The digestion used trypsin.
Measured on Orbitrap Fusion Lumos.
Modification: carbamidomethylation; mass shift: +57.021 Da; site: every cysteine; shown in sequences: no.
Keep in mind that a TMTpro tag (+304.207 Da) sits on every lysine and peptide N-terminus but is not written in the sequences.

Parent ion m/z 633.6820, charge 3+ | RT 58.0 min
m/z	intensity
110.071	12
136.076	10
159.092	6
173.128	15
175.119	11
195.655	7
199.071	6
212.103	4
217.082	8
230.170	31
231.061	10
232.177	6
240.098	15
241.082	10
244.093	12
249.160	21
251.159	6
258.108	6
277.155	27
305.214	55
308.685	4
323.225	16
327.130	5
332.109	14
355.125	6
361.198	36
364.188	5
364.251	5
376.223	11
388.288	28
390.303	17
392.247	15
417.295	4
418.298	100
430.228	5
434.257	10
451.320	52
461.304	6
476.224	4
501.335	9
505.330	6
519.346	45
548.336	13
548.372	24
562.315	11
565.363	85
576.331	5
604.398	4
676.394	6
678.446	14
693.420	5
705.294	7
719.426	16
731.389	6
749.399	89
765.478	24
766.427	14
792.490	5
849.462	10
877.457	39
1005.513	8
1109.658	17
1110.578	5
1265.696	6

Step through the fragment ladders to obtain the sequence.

The precursor m/z of 633.6820 at charge 3+ translates to a neutral mass of 1898.024 Da.

y series, C-terminal end first, starting from the mass of water plus a proton (19.018):
y1 451.320: +432.302 = K(+304.21)
y2 565.363: +114.043 = N
y3 678.446: +113.083 = L/I
y4 765.478: +87.032 = S
Interval from the last y ion to the full peptide (MH+): 1133.55 = a gap that this step does not resolve

b series, reading in from the N-terminus, initial value a proton (1.007):
b1 418.298: +417.291 = L/I with the terminal +304.21
b2 519.346: +101.048 = T
b4 749.399: +230.053 = a mass that would fit D + D
b5 877.457: +128.058 = Q
b6 1005.513: +128.056 = Q

From b 1005.513, y 765.478 and the neutral mass: 129.05 = E

So far the sequence reads LT[gap 230.053]QQESLNK, with masses in place of the unread parts. I and L are not distinguished.

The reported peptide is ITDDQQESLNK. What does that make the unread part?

230.053: DD, 230.054 by calculation
Peptide mass: 1898.024 Da (calculated).

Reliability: near certain, 99%
Explained peaks: 199.071 [int. TD-H2O]; 217.082 [int. TD]; 231.061 [int. DD]; 240.098 [int. QE-H2O]; 244.093 [int. DQ]; 258.108 [int. QE]; 305.214 [whole tag]; 332.109 [int. TDD]; 390.303 [a1]; 418.298 [b1]; 451.320 [y1]; 501.335 [b2-H2O]; 519.346 [b2]; 548.336 [y2-NH3]; 565.363 [y2]; 678.446 [y3]; 731.389 [b4-H2O]; 749.399 [b4]; 765.478 [y4]; 849.462 [a5]; 877.457 [b5]; 1005.513 [b6]